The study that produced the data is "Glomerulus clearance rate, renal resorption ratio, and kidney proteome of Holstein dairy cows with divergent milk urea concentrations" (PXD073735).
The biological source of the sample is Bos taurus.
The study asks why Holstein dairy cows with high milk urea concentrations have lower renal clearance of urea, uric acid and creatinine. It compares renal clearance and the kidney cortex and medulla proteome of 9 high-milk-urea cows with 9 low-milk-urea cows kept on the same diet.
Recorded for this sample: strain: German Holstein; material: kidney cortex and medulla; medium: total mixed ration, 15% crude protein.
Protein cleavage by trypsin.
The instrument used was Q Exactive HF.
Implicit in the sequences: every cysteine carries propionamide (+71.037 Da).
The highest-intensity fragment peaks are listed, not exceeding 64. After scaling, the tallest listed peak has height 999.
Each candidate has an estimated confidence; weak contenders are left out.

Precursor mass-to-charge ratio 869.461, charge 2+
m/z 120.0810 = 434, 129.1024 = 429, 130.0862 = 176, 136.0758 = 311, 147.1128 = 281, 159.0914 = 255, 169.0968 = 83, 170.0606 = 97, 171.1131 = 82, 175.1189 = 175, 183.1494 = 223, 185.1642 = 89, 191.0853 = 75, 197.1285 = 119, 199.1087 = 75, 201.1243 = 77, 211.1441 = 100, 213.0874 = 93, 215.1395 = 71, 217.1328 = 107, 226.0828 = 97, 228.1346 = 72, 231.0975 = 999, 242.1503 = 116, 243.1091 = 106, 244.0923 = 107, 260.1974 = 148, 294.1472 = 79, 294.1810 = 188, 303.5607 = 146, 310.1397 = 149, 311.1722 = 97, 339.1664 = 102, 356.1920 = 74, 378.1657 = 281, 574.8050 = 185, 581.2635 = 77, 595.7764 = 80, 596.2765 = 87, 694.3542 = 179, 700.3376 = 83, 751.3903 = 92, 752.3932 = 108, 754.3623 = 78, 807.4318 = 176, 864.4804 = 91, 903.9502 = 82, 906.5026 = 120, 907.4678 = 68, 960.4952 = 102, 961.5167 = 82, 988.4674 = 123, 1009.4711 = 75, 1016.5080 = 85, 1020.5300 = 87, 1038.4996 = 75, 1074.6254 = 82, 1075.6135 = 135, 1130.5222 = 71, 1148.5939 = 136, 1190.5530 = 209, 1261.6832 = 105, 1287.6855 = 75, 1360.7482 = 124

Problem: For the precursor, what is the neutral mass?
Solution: By the relation M = (m/z − 1.00728) × 2, M is 1736.907 Da.

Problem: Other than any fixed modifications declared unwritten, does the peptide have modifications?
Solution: No modification to report.

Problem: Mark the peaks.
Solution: y2+ (231.0975); imm. F (120.0810); y3+ (378.1657); b10++ (574.8050); b6+ (694.3542); b7+ (807.4318); b10+ (1148.5939); b12+ (1360.7482); b8+ (906.5026); b11+ (1261.6832); y2-H2O+ (213.0874); b9+ (1020.5300); b5+ (581.2635); a2+ (201.1243); internal-NQL (356.1920)

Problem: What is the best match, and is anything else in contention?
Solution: IDTHNIIVNQLVFPD
Chance of being right: 99%

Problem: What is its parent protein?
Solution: ATPase GET3 (GET3, A5PJI5), residues 270 to 284 (not unique: other genes encoding it, 1).